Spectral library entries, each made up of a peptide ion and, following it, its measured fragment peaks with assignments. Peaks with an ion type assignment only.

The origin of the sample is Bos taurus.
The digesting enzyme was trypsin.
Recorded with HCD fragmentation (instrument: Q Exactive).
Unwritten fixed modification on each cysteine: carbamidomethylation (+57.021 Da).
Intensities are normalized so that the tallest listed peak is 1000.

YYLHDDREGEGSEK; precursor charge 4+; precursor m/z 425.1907
147.112,344(y_1) 258.145,88(y_2-H2O) 299.138,195(a_2) 327.132,71(b_2) 420.180,846(y_11 3+)
446.213,66(y_8 2+) 457.876,341(y_12 3+) 503.723,285(y_9 2+) 512.231,466(y_13 3+) 561.240,522(y_10 2+)
620.764,114(y_11-H2O 2+) 629.768,1000(y_11 2+) 686.311,257(y_12 2+)
Confidence: 0.99

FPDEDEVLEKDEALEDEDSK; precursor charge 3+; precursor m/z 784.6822
147.113,262(y_1) 185.091,72(internal PD-CO) 201.123,166(internal EV-CO) 213.087,141(internal PD) 216.135,78(y_2-H2O)
217.082,76(internal DE-CO) 217.134,367(a_2) 229.119,85(internal EV) 234.144,630(y_2) 240.134,102(internal EK-H2O)
243.134,86(internal LE) 245.077,101(internal DE) 245.129,142(b_2) 258.146,90(internal EK) 342.132,90(internal PDE)
349.178,111(y_3) 360.156,97(b_3) 457.156,157(internal PDED) 478.211,157(y_4) 586.205,107(b_5-H2O)
593.240,193(y_5) 604.224,114(b_5) 639.789,149(y_11 2+) 650.279,85(b_11-H2O 2+) 659.296,155(b_11 2+)
685.271,180(internal PDEDEV) 704.296,100(y_12 2+) 722.280,357(y_6) 735.658,1000(y_19 3+) 760.853,103(y_13 2+)
778.680,183(prec-H2O 3+) 810.375,95(y_14 2+) 810.880,144(y_14 2+ isotope) 832.342,120(b_7) 835.373,347(y_7)
874.901,138(y_15 2+) 906.404,370(y_8) 927.407,128(b_8-H2O) 932.416,215(y_16 2+) 945.425,141(b_8)
996.936,156(y_17 2+) 1035.446,213(y_9) 1045.447,93(y_18-H2O 2+) 1054.457,685(y_18 2+) 1074.472,92(b_9)
1102.989,379(y_19 2+) 1132.480,74(y_10-H2O) 1150.467,367(y_10) 1520.679,74(y_13)
Confidence: 0.99

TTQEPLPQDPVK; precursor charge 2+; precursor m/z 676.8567
147.113,489(y_1) 185.092,137(b_2-H2O) 203.102,130(b_2) 313.150,151(b_3-H2O) 331.161,103(b_3)
343.231,136(y_3) 460.203,140(b_4) 566.801,134(y_10-H2O 2+) 683.374,547(y_6) 877.453,91(b_8-H2O)
893.512,1000(y_8) 1004.539,94(y_9-H2O) 1022.543,96(y_9) 1023.538,117(y_9 isotope) 1133.598,109(y_10-NH3)
Confidence: 0.99